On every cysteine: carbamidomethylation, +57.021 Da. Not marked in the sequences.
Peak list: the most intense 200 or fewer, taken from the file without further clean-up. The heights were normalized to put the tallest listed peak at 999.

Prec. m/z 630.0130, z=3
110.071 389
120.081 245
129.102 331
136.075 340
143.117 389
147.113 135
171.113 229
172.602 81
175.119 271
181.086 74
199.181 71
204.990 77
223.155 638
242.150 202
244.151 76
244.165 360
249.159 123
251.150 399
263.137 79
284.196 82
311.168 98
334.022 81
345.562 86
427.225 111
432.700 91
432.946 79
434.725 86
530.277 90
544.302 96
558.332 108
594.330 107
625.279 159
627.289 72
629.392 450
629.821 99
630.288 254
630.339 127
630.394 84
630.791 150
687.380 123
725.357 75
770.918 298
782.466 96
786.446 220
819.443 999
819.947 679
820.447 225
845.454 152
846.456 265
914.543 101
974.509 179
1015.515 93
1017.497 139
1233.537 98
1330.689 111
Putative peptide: HLPPISDDVKVENVLGR
Certainty: 99%
Modified residues: none
Elemental formula: C83H138N24O26
Monoisotopic mass: 1887.0214 Da
Intensity explained: 51%
Backbone bonds with an ion: 8 of 16
Precursor neutral mass: 1887.017 Da
Residues whose order the peaks leave open: H1-L2, P4-I5, S6-V9, N13-G16
What each peak is:
ion	m/z
y15^2	819.443
y15^2 iso1	819.947
a2	223.155
b2	251.150
H immonium	110.071
int(LG-CO)	143.117
y14^2	770.918
y1	175.119
int(LG)	171.113
y15^2 iso2	820.447
y7	786.446
b9	974.509
int(PPISDD)	625.279
y6	687.380
b12	1330.689
b5	558.332
y8	914.543

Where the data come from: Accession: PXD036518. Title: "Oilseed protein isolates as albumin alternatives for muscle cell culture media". Sample conditions: organism: Brassica napus; material: rapeseed protein isolate; extract: alkaline extraction, acid precipitation, soluble at pH 7.2, ultrafiltration 3 kDa. Proteins were proteolysed with trypsin. MS/MS on Orbitrap Exploris 480, fragmentation by HCD.